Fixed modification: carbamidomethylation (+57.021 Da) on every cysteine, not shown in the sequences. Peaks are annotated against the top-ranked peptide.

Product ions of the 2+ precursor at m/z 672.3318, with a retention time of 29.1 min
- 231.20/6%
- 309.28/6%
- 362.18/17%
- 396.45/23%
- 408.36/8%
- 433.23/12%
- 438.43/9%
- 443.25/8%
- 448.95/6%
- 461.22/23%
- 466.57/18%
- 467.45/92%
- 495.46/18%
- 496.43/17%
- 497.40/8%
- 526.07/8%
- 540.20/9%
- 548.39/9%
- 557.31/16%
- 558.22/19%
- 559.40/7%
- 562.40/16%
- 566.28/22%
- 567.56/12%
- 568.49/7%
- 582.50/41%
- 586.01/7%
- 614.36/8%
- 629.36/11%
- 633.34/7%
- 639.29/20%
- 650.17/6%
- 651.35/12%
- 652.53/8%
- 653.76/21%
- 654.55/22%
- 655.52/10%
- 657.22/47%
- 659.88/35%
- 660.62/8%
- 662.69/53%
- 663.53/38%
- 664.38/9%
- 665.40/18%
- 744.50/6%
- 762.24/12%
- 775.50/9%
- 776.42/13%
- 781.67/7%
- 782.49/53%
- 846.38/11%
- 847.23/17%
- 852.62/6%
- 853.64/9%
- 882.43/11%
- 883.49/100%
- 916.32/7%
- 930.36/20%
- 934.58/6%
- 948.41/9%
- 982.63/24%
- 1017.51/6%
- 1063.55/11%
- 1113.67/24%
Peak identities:
mz,ion
231.20,b2
309.28,y2
362.18,b3
396.45,y3
443.25,b4-18
461.22,b4
467.45,y4
557.31,y10^2
562.40,b5
582.50,y5
651.35,y6-18
744.50,b7-18
782.49,y7
883.49,y8
948.41,b9
982.63,y9
1017.51,b10-18
1113.67,y10
Best match: TEMVTISDASQR(+6.02)
Match probability: 0.99
Alternatives: none in contention
Formula: C47[13C]6H92N16O22S; Mass error: -0.3 ppm; Share of listed intensity explained: 42%; Bond coverage: 8 of 11; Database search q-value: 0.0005; From protein: Band 4.1-like protein 2 (Epb41l2, O70318); Location: 858-869; Organism: Mus musculus; Neutral mass: 1342.649 Da; Residues the ladder does not order: T1-E2, I6-S7, Q11-R12

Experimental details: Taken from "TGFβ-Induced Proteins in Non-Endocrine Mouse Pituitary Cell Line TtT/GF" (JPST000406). Organism: Mus musculus. For digestion, trypsin was used. Note that the instrument was LTQ Orbitrap. Fragments were measured at unit resolution, so match them within 0.5 m/z.